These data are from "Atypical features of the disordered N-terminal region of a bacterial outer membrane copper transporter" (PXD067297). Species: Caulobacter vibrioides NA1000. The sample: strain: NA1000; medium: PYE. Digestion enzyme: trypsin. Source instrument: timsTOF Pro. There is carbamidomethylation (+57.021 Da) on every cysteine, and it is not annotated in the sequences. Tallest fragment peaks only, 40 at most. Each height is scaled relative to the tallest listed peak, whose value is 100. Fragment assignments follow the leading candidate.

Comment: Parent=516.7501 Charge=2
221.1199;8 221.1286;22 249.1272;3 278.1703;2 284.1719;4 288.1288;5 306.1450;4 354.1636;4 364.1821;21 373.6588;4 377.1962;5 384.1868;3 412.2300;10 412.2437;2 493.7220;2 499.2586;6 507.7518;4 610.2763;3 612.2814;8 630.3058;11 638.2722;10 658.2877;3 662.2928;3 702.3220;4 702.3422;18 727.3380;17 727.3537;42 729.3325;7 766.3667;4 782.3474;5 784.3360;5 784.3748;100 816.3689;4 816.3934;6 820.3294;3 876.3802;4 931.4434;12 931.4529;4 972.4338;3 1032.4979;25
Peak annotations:
221.1286: a2
249.1272: b2
284.1719: y2
288.1288: b3-H2O
306.1450: b3
364.1821: y7++
412.2300: y4
499.2586: y5
507.7518: p-H2O++
630.3058: y6
727.3537: y7
766.3667: y8-H2O
784.3748: y8
931.4434: y9
1032.4979: p
Suggested sequence: TFGPMSGAHK
Probability: 99%
Alternatives: n/a
Modifications: none | Molecular formula: C45H69N13O13S | Calculated monoisotopic mass: 1031.4859 Da | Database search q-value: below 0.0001 | From protein: Lipid A biosynthesis lauroyl acyltransferase (CCNA_02333, A0A0H3C8T4) | Order taken from the database: G7-A8, H9-K10